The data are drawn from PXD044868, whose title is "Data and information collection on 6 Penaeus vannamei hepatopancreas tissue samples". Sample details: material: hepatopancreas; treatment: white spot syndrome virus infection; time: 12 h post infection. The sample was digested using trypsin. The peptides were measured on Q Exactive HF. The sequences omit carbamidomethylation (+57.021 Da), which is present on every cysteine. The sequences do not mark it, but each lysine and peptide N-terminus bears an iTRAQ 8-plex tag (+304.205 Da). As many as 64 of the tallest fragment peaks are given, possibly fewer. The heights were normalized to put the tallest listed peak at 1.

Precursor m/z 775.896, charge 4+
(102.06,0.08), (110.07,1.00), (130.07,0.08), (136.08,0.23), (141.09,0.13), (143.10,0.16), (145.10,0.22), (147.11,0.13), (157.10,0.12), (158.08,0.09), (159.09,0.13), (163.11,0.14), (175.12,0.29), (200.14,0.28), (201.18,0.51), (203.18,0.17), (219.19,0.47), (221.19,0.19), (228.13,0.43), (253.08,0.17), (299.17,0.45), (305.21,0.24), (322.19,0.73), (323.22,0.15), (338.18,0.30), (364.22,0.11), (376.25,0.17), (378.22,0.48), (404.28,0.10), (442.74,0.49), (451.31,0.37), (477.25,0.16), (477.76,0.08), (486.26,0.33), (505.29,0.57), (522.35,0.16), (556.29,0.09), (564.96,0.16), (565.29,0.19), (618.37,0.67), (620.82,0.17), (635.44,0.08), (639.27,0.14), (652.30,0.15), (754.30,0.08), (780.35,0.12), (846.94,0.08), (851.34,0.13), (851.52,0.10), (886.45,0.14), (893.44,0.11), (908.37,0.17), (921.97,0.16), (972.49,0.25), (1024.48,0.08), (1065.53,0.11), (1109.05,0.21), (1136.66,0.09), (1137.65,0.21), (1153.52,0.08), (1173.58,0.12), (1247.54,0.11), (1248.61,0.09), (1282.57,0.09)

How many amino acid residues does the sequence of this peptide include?
Residue count: 21.

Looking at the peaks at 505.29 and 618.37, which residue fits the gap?
The step is 113.08; leucine or isoleucine (L/I) has residue mass 113.08 and matches it.

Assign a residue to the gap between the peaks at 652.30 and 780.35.
Difference 128.05, in line with glutamine (Q) (residue mass 128.06).

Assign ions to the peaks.
175.12: y1+
322.19: y2+
652.30: y5+
780.35: y6+
893.44: y7+
1024.48: y8+
1153.52: y9+
1282.57: y10+
886.45: y12++
921.97: y13++
972.49: y14++
1065.53: y15++
1109.05: y16++
1173.58: y17++
376.25: b1+
505.29: b2+
618.37: b3+
378.22: b4++
442.74: b5++
486.26: b6++
477.25: b6-H2O++
620.82: b8-H2O++
102.06: immonium E
110.07: immonium H
159.09: immonium W

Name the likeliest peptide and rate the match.
AEIHESWTAGKEEMLQSQDFR
Confidence: secure, 99%

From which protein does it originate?
Putative alpha-actinin, sarcomeric isoform X2 (C7M84_004825, A0A423TJG5), residues 282 to 302.

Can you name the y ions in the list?
y1, y2, y5, y6, y7, y8, y9, y10, y12, y13, y14, y15, y16 and y17.